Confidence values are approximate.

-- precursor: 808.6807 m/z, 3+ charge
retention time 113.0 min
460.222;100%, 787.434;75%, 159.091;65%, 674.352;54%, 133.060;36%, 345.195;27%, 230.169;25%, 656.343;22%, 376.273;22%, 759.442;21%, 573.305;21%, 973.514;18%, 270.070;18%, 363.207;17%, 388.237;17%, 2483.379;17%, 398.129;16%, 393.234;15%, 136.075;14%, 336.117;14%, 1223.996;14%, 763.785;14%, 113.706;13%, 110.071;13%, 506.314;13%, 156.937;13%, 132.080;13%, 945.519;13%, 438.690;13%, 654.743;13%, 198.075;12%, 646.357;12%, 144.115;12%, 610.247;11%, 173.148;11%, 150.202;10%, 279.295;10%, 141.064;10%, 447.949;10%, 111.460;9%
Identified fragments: 133.060 (y1) | 159.091 (imm(W)) | 230.169 (intact tag) | 345.195 (b1) | 460.222 (b2) | 573.305 (b3) | 646.357 (a4) | 656.343 (b4-H2O) | 674.352 (b4) | 759.442 (a5) | 787.434 (b5) | 945.519 (a6) | 973.514 (b6)
Likeliest peptide: [+229.1629]-DN[+0.9840]LTLWTSDQQDDDGGEGNN, probability 0.90
Modified residues: a TMT 6/10/11-plex tag on the N-terminus and deamidation on N2
Elemental formula: C95[13C]4H147N26[15N]O44
Monoisotopic mass: 2423.0200 Da
Error: +0.1 ppm
Backbone bonds with an ion: 7 of 19
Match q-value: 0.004
Species: Homo sapiens
Order not fixed by the main ion series: T7-N19

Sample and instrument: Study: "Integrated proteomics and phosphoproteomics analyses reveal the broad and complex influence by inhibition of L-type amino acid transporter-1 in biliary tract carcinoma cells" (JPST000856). Taxonomy: Homo sapiens. The sample: strain: KKU-055; material: biliary tract cancer cells; extract: whole proteome. Protein digestion was performed with trypsin. Measurements were performed with Q Exactive as the instrument.